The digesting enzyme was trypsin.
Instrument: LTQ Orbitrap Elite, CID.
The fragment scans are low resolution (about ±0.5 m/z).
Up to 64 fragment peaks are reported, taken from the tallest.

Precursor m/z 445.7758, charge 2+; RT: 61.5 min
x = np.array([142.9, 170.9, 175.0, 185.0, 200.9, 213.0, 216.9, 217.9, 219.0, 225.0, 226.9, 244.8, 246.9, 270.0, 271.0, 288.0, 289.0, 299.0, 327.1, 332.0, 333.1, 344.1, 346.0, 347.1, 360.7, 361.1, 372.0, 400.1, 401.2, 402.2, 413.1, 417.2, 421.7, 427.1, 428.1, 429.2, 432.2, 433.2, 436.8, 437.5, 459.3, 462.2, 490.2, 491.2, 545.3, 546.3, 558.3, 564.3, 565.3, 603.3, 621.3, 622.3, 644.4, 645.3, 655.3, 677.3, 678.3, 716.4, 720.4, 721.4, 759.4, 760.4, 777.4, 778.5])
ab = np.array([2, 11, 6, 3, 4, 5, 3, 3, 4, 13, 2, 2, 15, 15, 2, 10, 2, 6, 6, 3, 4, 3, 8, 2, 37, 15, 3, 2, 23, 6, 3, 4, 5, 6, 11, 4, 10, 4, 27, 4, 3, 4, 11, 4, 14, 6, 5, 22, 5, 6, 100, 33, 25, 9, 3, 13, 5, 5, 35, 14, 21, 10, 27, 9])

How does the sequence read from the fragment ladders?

The precursor, m/z 445.7758 with charge state 2+, has neutral mass 889.537 Da.

Take water plus a proton (19.018) as the start and read the y series from the C-terminus:
y1 175.0: +156.0 = R
y2 288.0: +113.0 = L/I
y3 401.2: +113.2 = L/I
y4 564.3: +163.1 = Y
y5 621.3: +57.0 = G
y6 720.4: +99.1 = V
y7 777.4: +57.0 = G
Taking the last y ion from MH+ leaves 113.1 = L/I

b series, read from the N-terminus, beginning at a proton (1.007):
b2 170.9: +169.9 = possibly A + V, or G + L/I
b3 270.0: +99.1 = V
b4 327.1: +57.1 = G
b5 490.2: +163.1 = Y
b6 603.3: +113.1 = L/I
b7 716.4: +113.1 = L/I
From the end of the b ladder to the whole peptide (MH+, less water): 156.1 = R

Answer: the peptide is LGVGYLLR, with calculated mass 889.539 Da. The mass differences alone cannot distinguish L from I.

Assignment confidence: 0.99
Interpreted peaks:
y1: 175.0
y2: 288.0
y3: 401.2
y4: 564.3
y5: 621.3
y6: 720.4
y6++: 360.7
y7: 777.4
b2: 170.9
b3: 270.0
b4: 327.1
b5: 490.2
b6: 603.3
b7: 716.4
prec-H2O++: 436.8
y3 iso1: 402.2
b5 iso1: 491.2
y4 iso1: 565.3
y5 iso1: 622.3
y6 iso1: 721.4
y7 iso1: 778.5